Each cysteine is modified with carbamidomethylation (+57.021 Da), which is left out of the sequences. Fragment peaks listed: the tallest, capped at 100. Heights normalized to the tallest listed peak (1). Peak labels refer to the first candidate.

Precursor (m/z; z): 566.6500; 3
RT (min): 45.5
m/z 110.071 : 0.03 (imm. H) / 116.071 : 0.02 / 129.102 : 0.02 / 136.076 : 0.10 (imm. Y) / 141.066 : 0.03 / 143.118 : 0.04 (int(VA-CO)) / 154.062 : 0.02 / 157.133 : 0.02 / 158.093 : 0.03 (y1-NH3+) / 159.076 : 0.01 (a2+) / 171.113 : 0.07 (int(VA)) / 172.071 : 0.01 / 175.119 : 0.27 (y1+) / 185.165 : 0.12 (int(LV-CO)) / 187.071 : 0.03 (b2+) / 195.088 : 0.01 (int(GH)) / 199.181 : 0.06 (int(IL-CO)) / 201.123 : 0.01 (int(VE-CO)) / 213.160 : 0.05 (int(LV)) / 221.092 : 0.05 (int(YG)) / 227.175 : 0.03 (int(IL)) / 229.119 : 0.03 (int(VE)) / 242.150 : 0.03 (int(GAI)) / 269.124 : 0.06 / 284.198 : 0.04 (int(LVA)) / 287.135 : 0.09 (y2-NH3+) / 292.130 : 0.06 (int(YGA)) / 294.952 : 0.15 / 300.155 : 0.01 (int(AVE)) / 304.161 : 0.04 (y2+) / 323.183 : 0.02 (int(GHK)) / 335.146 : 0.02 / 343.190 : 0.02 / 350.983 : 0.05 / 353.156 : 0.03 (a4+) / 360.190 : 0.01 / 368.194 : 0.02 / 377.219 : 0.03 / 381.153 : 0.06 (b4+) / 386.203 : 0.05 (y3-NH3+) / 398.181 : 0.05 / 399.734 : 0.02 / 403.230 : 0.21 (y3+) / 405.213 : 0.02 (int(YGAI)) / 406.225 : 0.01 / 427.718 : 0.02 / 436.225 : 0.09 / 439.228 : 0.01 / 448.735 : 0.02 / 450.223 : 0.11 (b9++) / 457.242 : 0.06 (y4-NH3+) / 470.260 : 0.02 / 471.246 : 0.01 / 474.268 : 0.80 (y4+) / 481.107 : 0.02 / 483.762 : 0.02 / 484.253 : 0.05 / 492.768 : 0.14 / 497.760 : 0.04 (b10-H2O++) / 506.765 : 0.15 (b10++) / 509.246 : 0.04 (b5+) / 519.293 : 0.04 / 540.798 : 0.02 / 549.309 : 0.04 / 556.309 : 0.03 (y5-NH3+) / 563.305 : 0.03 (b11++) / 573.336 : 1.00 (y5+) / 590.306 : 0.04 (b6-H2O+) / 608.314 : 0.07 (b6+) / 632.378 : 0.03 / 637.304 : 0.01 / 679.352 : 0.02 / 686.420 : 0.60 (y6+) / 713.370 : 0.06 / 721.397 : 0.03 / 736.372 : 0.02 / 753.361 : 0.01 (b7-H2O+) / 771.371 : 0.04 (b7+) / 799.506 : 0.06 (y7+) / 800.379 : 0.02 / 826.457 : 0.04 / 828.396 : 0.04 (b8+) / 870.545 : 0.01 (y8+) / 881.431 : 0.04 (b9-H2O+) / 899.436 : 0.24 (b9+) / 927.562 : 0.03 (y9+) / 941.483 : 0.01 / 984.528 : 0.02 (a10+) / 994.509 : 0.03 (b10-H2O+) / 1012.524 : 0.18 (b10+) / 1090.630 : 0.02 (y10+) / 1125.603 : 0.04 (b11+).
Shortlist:
- ADGHKVYGAILVAVER, very strong, 99%
PTMs: none | Mass error: +1.2 ppm | Share of listed intensity explained: 80% | Bonds covered: 13 of 15 | Protein: TAF6-like RNA polymerase II p300/CBP-associated factor-associated factor 65 kDa subunit 6L (TAF6L, Q9Y6J9) | Protein positions: 353-368 | Taxon: Homo sapiens | Precursor neutral mass: 1696.928 Da | Order taken from the database: A1-D2, G3-H4

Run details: The sample comes from Homo sapiens. Protease: trypsin. Tandem mass spectra were obtained by HCD.